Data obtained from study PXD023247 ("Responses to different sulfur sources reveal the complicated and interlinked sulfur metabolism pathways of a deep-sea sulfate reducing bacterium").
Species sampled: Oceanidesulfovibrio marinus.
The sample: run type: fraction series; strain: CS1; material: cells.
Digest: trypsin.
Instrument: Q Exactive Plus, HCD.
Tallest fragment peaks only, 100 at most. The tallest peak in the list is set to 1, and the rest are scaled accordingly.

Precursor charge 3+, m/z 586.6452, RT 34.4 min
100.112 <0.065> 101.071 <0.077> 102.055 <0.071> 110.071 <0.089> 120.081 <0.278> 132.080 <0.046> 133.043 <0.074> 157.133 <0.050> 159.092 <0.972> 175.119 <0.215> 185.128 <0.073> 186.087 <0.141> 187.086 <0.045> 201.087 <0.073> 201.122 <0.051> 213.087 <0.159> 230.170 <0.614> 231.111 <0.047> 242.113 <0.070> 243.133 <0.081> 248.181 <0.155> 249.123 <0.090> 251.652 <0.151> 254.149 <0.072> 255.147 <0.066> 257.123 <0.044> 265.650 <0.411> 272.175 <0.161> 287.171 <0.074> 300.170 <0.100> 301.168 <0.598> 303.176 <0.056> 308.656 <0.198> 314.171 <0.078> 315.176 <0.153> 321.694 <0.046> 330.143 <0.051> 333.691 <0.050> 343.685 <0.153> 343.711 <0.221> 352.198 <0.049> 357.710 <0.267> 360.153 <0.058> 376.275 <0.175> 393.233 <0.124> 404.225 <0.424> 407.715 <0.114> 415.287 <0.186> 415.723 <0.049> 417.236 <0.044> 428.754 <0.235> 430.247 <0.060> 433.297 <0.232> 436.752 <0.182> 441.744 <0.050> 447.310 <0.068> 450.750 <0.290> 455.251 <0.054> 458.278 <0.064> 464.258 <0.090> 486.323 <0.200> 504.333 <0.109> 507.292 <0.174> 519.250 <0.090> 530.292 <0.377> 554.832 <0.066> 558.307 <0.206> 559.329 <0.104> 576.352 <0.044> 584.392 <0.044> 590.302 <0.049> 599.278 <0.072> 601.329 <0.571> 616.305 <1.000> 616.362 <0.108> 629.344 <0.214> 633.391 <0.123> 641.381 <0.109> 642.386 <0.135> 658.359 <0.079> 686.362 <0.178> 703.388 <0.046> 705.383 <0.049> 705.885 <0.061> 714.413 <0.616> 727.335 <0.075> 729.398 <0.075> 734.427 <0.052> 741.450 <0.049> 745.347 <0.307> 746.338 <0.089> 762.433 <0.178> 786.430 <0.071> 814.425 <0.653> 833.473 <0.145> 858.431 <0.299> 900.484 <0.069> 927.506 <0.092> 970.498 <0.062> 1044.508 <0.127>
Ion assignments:
175.119	y1
303.176	y2
404.225	y3
519.250	y4
616.305	y5
308.656	y5^2+
745.347	y6
858.431	y7
1044.508	y8
393.233	b1
530.292	b2
265.650	b2^2+
601.329	b3
301.168	b3^2+
714.413	b4
357.710	b4^2+
900.484	b5
450.750	b5^2+
507.292	b6^2+
599.278	y5-NH3
727.335	y6-H2O
441.744	b5-H2O^2+
157.133	internal-AL-CO
185.128	internal-AL
213.087	internal-PD
243.133	internal-LE
272.175	internal-LW-CO
300.170	internal-LW
101.071	Imm-Q
102.055	Imm-E
110.071	Imm-H
159.092	Imm-W
230.170	whole tag
Leading candidate: (+229.16)-YHALWLEPDTQR
Probability correct: 0.99
Other candidates: none found
PTMs: a TMT 6/10/11-plex tag on the N-terminus
Molecular formula: C78[13C]4H121N20[15N]O22
Calculated monoisotopic mass: 1756.9100 Da
Mass error: +2.2 ppm
Bond coverage: 11 of 11
Measured neutral mass: 1756.914 Da
Order taken from the database: none